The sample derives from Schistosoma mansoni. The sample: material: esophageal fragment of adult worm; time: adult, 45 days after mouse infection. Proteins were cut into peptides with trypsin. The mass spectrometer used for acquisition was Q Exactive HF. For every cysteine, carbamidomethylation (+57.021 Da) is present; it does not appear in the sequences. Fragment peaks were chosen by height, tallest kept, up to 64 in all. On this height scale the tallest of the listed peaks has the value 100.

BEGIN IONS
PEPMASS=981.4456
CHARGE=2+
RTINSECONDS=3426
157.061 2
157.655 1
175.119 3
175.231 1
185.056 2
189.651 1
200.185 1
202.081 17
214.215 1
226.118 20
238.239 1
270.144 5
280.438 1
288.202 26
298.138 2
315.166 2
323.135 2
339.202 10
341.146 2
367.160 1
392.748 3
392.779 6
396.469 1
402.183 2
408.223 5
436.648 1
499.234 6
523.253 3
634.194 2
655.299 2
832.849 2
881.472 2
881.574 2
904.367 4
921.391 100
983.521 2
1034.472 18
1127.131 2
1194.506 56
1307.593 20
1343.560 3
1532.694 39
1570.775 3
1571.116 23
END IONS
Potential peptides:
1. SNIDPQLCIPCTCDIR: secure
Modifications: only the fixed ones
Chemical formula: C79H132N24O28S3
Mass error: -2.0 ppm
Explained intensity: 81%
Bonds covered: 9 of 15
Protein: Laminin subunit alpha-1 (A0A5K4FDV5)
Position in protein: 490-505
Residues the ladder does not order: S1-N2, P5-Q6, P10-D14
Marked peaks:
175.119 → y1
185.056 → b2-NH3
202.081 → b2
226.118 → int PQ
288.202 → y2
298.138 → b3-NH3
315.166 → b3
339.202 → int PQL
341.146 → int DPQ
499.234 → int PQLC
634.194 → int PCTCD
655.299 → b6
904.367 → y7-NH3
921.391 → y7
1034.472 → y8
1194.506 → y9
1307.593 → y10
1532.694 → y12